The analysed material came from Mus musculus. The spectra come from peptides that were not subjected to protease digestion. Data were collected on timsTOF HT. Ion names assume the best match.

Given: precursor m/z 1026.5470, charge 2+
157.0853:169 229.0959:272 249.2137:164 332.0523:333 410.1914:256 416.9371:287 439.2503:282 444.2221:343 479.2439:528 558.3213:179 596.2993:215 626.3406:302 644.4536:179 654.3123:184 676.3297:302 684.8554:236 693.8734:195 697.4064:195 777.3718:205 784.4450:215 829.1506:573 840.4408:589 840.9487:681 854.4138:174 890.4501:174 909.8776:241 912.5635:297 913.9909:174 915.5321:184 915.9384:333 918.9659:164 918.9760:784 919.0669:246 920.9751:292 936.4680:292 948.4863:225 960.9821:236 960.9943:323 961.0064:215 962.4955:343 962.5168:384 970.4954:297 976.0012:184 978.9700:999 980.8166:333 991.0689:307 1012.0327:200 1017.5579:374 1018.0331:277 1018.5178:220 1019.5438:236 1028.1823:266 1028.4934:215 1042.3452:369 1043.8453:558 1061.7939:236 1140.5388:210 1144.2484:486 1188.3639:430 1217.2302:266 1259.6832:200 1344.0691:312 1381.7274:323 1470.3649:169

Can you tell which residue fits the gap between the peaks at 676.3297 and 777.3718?
The interval measures 101.0421 and matches threonine (T), residue mass 101.0477.

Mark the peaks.
676.33,y6
777.37,y7 +T
890.45,y8 +L
1140.54,y10 +YS
1381.73,y12 +LK
918.98,y16^2
962.50,y17^2 +S
444.22,b4
784.45,b7 +INL
960.99,b17^2
1017.56,precursor-18^2
1018.03,precursor-17^2

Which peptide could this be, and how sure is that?
KSPMINLKYSLTSREGDL 0.99

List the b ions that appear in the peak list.
b4, b7 and b17.

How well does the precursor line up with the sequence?
Theory gives m/z 1026.5433; the error is then +3.6 ppm.